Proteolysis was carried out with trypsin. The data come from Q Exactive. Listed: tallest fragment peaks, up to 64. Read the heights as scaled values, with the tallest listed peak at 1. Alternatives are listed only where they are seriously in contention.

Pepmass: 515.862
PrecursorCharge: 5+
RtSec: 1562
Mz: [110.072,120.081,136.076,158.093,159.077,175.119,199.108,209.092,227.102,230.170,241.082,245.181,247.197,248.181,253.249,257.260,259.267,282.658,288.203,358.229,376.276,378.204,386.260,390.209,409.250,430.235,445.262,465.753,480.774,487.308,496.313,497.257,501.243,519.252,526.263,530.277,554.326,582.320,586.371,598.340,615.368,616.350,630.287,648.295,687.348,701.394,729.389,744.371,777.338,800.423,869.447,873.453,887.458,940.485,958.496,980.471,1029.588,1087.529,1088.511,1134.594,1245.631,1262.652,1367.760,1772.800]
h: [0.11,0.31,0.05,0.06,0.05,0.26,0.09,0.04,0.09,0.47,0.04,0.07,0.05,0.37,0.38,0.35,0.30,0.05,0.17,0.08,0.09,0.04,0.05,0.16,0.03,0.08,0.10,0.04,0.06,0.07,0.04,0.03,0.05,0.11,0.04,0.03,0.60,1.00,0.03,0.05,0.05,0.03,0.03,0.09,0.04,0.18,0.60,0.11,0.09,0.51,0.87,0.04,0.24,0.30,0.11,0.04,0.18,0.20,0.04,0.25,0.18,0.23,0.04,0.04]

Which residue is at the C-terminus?
That is arginine (R).

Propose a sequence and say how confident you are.
  (tmt)-QSHFASAEPEQK(tmt)EEESQR: firm

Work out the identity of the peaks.
110.07  imm. H
120.08  imm. F
158.09  y1-NH3
159.08  internal AS
175.12  y1
199.11  internal EP-CO
209.09  internal EP-H2O
227.10  internal EP
230.17  whole tag
282.66  b3-H2O^2+
358.23  b1
390.21  y3
445.26  b2
487.31  internal K(tmt)E
501.24  y4-H2O
519.25  y4
554.33  a3
582.32  b3
598.34  internal K(tmt)EE-H2O
615.37  internal EQK(tmt)
616.35  internal K(tmt)EE
630.29  y5-H2O
648.30  y5
687.35  y9-H2O^2+
701.39  a4
729.39  b4
777.34  y6
800.42  b5
869.45  b6-H2O
887.46  b6
940.49  b7-H2O
958.50  b7
1087.53  b8
1134.59  y7
1245.63  y8-NH3
1262.65  y8

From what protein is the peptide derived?
Convicilin (CVCA, P13915, Pisum sativum), residues 541 to 558 (shared; other genes: 1).

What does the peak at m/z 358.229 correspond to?
It is b1 at m/z 358.229: the first residue (Q), charge 1+.